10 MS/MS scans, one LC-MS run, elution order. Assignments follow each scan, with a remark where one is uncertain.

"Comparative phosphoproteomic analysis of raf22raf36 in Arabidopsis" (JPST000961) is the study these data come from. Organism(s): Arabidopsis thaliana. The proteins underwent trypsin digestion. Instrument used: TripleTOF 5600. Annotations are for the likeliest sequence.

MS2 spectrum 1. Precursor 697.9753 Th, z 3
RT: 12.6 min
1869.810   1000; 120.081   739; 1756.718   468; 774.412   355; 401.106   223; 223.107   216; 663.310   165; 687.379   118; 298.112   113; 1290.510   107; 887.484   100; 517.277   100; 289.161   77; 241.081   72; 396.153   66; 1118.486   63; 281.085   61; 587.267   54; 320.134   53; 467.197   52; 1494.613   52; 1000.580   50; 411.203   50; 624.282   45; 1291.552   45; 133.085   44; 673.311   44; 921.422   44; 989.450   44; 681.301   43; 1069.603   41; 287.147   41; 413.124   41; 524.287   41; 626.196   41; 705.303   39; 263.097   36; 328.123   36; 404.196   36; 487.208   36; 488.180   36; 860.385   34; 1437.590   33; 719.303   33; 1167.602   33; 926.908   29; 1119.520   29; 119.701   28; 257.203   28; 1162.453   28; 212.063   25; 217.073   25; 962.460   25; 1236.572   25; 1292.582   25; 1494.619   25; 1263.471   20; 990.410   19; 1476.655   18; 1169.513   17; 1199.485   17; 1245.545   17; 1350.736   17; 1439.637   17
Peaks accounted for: y2 = 223.11 | b7 = 860.39 | b8 = 989.45 | b9 = 1118.49 | b11 = 1290.51 | b12 = 1437.59 | b12^2 = 719.30 | b13 = 1494.62 | b15 = 1756.72 | b16 = 1869.81 | b16-NH3^2 = 926.91 | immonium F = 120.08
Putative peptide: KKEESEEEEGDFGFDLFG (0.90)

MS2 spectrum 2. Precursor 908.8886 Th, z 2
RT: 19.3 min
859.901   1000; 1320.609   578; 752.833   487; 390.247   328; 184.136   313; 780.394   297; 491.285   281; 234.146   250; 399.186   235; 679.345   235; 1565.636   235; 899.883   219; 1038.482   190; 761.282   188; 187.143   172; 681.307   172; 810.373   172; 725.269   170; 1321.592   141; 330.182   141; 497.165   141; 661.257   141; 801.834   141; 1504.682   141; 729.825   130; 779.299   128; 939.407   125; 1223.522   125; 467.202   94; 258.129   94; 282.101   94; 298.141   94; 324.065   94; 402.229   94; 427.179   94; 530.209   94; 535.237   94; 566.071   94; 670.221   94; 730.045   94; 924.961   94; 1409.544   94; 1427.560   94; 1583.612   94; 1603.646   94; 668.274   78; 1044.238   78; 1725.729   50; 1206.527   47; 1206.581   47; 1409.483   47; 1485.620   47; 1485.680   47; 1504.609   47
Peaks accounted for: y2 = 234.15 | y5 = 491.29 | y7 = 679.35 | y8 = 780.39 | y10 = 1038.48 | y13 = 1320.61 | y15^2 = 801.83 | b4 = 497.17 | b7 = 779.30 | b13 = 1427.56 | b15 = 1583.61 | y12-NH3 = 1206.53 | y15-H3PO4 = 1504.68 | y15-H3PO4^2 = 752.83 | b4-H3PO4 = 399.19 | b7-H2O = 761.28 | b8-H3PO4 = 810.37 | b9-H3PO4 = 939.41 | b13-H2O = 1409.54 | b15-H2O = 1565.64 | a2 = 187.14 | p-H3PO4^2 = 859.90 | p-H2O^2 = 899.88
Putative peptide: TIDS[Phospho]PGQEETGMTGVSK (0.98)

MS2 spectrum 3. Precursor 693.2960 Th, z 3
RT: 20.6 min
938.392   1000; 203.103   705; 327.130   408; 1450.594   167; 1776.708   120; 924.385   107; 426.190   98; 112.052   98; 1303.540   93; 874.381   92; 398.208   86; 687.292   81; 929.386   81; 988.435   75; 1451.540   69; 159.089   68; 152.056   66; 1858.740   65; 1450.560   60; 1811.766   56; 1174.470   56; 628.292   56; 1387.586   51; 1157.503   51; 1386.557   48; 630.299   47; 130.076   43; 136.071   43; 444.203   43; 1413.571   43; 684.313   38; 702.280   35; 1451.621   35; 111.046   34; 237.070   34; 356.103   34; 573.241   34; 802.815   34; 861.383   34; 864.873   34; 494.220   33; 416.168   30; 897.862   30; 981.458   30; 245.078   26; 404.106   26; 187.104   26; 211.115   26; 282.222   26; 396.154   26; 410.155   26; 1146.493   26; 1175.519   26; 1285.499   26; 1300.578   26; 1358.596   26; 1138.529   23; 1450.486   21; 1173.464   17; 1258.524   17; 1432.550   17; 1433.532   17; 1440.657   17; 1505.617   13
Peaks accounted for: y2 = 203.10 | y7 = 628.29 | b5 = 630.30 | b7 = 874.38 | b8 = 988.44 | b10 = 1303.54 | b11 = 1450.59 | b13^2 = 802.82 | b15 = 1776.71 | b16^2 = 938.39 | b11-H2O = 1432.55 | b11-NH3 = 1433.53 | b16-CH4SO = 1811.77 | b16-NH3 = 1858.74 | b16-H2O^2 = 929.39 | p-H2O^3 = 687.29 | int. DE = 245.08 | int. PGGD = 327.13 | immonium W = 159.09
Putative peptide: KKDEEEDNWEM[Oxidation]PGGDVPS (0.90)

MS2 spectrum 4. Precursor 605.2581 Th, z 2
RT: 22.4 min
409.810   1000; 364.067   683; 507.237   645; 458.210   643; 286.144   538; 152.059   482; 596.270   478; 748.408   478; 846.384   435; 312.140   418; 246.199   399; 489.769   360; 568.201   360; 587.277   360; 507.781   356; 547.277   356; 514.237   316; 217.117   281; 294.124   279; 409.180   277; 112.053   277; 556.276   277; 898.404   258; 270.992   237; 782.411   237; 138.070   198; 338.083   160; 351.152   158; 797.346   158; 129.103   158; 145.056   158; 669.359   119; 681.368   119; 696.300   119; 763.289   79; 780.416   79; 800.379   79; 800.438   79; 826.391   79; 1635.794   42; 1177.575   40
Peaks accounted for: y2 = 217.12 | y5 = 568.20 | y6 = 696.30 | y7 = 797.35 | y8 = 898.40 | b8 = 826.39 | y3-H3PO4 = 286.14 | b3-H2O = 294.12 | p-H3PO4^2 = 556.28
Putative peptide: SSHTTKPSS[Phospho]PT (0.80); or SSHTTKPS[Phospho]SPT (0.15)
The fragments leave the site open.

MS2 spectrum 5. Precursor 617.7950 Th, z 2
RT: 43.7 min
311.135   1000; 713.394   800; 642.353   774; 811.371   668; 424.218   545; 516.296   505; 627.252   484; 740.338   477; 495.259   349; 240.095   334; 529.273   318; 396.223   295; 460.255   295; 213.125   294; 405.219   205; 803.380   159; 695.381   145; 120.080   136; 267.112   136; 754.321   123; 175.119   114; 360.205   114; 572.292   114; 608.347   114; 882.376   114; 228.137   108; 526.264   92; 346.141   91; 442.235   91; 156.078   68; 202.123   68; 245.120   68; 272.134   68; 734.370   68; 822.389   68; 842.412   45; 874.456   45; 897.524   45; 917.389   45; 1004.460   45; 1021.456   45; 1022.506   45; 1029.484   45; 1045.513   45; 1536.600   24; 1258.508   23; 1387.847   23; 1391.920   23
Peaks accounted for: y1 = 175.12 | y4 = 460.26 | y5 = 627.25 | y6 = 740.34 | y7 = 811.37 | b2 = 240.10 | b3 = 311.14 | b4 = 424.22 | b5 = 495.26 | b6 = 608.35 | y2-NH3 = 245.12 | y4-H2O = 442.24 | y5-H3PO4 = 529.27 | y6-H3PO4 = 642.35 | y7-H3PO4 = 713.39 | y9-H3PO4 = 897.52 | a4 = 396.22
Putative peptide: [Gln->pyro-Glu]-QQALAIS[Phospho]PTSR (0.95)

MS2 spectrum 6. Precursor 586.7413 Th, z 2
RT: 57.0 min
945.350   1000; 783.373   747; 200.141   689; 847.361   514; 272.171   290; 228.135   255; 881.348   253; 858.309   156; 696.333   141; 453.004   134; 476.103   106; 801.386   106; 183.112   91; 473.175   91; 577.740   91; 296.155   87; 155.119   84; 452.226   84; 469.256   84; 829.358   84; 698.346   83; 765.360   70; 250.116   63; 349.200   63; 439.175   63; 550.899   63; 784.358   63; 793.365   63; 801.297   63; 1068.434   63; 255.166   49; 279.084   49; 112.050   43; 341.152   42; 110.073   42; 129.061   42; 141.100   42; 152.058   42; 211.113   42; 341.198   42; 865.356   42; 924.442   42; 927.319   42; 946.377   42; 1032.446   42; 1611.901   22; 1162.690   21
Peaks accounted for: y2 = 272.17 | y3 = 439.18 | y6 = 801.30 | y7 = 858.31 | y8 = 945.35 | y8^2 = 473.18 | b2 = 228.14 | y3-H3PO4 = 341.20 | y4-H3PO4 = 469.26 | y8-H3PO4 = 847.36 | y8-CH4SO = 881.35 | a2 = 200.14 | p-H2O^2 = 577.74
Putative peptide: NISGSM[Oxidation]QS[Phospho]PR (0.99)

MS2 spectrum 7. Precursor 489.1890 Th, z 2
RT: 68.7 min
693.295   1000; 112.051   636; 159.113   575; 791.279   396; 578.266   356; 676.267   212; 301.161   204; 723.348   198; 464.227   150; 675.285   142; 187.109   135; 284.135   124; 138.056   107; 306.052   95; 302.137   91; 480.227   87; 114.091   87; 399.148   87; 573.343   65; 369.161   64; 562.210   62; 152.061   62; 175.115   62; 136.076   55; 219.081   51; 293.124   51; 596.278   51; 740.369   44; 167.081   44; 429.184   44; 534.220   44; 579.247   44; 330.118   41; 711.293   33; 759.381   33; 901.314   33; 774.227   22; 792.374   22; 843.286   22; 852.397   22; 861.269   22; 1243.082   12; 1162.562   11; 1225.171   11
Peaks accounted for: y4 = 562.21 | y6 = 791.28 | b2 = 187.11 | b3 = 302.14 | b5 = 579.25 | y3-H3PO4 = 301.16 | y4-H3PO4 = 464.23 | y5-NH3^2 = 330.12 | y6-H3PO4 = 693.30 | y7-H3PO4 = 792.37 | a2 = 159.11 | immonium Y = 136.08
Putative peptide: SVDNYGS[Phospho]R (0.99)

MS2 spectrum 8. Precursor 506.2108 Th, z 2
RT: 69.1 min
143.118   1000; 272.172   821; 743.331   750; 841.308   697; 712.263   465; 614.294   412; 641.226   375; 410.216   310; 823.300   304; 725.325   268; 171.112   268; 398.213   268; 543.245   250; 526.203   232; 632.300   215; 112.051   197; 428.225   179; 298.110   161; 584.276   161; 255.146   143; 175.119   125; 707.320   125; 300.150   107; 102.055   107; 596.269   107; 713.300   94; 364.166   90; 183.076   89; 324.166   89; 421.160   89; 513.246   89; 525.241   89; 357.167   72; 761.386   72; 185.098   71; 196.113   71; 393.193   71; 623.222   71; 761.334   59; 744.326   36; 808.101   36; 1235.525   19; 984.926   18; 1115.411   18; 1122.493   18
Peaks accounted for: y1 = 175.12 | y2 = 272.17 | y4 = 526.20 | y5 = 641.23 | y6 = 712.26 | y7 = 841.31 | y7^2 = 421.16 | b2 = 171.11 | b3 = 300.15 | y2-NH3 = 255.15 | y4-H3PO4 = 428.23 | y5-H3PO4 = 543.25 | y5-H2O = 623.22 | y6-H3PO4 = 614.29 | y7-H3PO4 = 743.33 | y7-H2O = 823.30 | a2 = 143.12 | immonium E = 102.06
Putative peptide: GIEADSS[Phospho]PR (0.90); or GIEADS[Phospho]SPR (0.05)
The fragments leave the site open.

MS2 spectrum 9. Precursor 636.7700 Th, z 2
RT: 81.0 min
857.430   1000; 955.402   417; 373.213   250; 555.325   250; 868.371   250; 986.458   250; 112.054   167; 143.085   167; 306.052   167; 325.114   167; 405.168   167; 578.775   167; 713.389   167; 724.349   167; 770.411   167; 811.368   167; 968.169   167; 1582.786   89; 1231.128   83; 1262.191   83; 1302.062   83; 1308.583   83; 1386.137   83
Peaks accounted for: y3 = 373.21 | y6 = 724.35 | y7 = 811.37 | y8 = 868.37 | y9 = 955.40 | b4 = 405.17 | y5-H3PO4 = 555.33 | y7-H3PO4 = 713.39 | y8-H3PO4 = 770.41 | y9-H3PO4 = 857.43
Putative peptide: TSESGSALS[Phospho]PEK (0.85)

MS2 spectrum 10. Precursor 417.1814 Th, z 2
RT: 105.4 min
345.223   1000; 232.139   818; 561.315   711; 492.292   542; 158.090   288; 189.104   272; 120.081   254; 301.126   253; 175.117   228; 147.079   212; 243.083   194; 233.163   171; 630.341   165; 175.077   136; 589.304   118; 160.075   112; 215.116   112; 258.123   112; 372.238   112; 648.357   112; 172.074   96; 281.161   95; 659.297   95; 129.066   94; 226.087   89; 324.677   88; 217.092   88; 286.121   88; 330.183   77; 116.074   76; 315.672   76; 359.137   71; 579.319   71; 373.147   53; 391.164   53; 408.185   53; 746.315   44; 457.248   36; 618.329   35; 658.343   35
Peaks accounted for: y1 = 175.12 | y2 = 232.14 | y3 = 345.22 | y4 = 492.29 | y5 = 659.30 | y6 = 746.32 | y1-NH3 = 158.09 | y2-NH3 = 215.12 | y5-H3PO4 = 561.32 | y5-H3PO4^2 = 281.16 | y6-H3PO4 = 648.36 | y6-H3PO4^2 = 324.68 | b4-H3PO4 = 391.16 | a2 = 147.08 | immonium F = 120.08
Putative peptide: SSS[Phospho]FIGR (0.45); or SSS[Phospho]FLGR (0.45); or SS[Phospho]SFIGR (0.05)